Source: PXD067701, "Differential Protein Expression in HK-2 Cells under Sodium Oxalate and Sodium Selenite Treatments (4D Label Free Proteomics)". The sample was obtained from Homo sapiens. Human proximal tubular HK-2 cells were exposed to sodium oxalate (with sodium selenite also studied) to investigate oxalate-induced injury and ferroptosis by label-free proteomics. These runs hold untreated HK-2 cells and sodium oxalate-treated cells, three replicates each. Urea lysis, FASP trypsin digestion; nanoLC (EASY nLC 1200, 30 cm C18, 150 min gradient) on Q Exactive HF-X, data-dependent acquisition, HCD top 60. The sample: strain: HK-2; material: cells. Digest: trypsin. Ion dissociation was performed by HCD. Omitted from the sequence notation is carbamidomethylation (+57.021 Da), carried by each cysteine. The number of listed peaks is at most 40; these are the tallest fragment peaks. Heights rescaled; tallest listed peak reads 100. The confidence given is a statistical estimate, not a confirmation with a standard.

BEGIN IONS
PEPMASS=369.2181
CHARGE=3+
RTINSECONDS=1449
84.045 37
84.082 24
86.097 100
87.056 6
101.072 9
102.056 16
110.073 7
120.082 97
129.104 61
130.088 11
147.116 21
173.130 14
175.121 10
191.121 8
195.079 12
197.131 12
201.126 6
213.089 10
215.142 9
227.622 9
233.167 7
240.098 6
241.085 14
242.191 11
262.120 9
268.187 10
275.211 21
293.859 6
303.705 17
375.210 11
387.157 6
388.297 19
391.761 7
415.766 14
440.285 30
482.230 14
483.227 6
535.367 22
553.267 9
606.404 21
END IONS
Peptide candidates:
- QEEIAFLKK (secure)
Modified residues: none; Chemical formula: C51H84N12O15; Calculated monoisotopic mass: 1104.6179 Da; Mass error: +13.1 ppm; Cleavages seen: 6 of 8; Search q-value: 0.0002; Protein: Vimentin (VIM, P08670); Precursor neutral mass: 1104.632 Da; Peptide ends: one end was not made by the enzyme; Order not shown by the fragments: Q1-E3
Assignments: 84.045 [imm. E-H2O]; 84.082 [imm. K-NH3]; 86.097 [imm. L/I]; 101.072 [a1]; 102.056 [imm. E]; 120.082 [imm. F]; 129.104 [y1-H2O]; 130.088 [y1-NH3]; 147.116 [y1]; 240.098 [b2-H2O]; 241.085 [b2-NH3]; 242.191 [internal LK]; 268.187 [y4²⁺]; 275.211 [y2]; 303.705 [y5²⁺]; 387.157 [b3]; 388.297 [y3]; 415.766 [y7-H2O²⁺]; 482.230 [b4-H2O]; 535.367 [y4]; 553.267 [b5-H2O]; 606.404 [y5]